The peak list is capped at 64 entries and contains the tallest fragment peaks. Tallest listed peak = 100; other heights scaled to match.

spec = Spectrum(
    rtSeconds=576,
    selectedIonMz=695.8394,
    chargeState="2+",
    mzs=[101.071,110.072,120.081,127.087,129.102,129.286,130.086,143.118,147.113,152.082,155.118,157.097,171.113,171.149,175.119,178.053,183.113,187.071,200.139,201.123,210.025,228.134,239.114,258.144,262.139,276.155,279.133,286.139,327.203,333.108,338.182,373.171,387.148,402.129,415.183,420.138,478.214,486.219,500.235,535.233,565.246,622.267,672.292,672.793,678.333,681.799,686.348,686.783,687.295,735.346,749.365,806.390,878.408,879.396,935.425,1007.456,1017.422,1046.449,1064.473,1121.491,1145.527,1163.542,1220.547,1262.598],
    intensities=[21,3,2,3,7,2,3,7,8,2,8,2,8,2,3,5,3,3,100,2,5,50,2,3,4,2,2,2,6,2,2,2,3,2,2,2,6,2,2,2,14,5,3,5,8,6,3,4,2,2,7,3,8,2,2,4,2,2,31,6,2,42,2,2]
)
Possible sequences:
  [+57.0215]-AVVGEEALSSEDK, 0.65
Neutral mass: 1389.664 Da
Ions assigned: {"147.113": "y1", "262.139": "y2", "478.214": "y4", "565.246": "y5", "678.333": "y6", "749.365": "y7", "878.408": "y8", "1007.456": "y9", "1064.473": "y10", "1163.542": "y11", "228.134": "b2", "327.203": "b3", "129.102": "y1-H2O", "130.086": "y1-NH3", "373.171": "y3-H2O", "1145.527": "y11-H2O", "101.071": "a1", "200.139": "a2", "157.097": "internal VG", "183.113": "internal LS-H2O", "187.071": "internal GE", "201.123": "internal LS", "286.139": "internal VGE", "387.148": "internal GEEA", "415.183": "internal VGEE"}

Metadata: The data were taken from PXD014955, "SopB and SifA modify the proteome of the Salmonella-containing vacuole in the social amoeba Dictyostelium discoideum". The study's record names Dictyostelium discoideum and Salmonella enterica subsp. enterica serovar Typhimurium str. 14028S. Recorded for this sample: fraction: gel slice 5. The protease here was trypsin. Instrument: Q Exactive; fragmentation: HCD.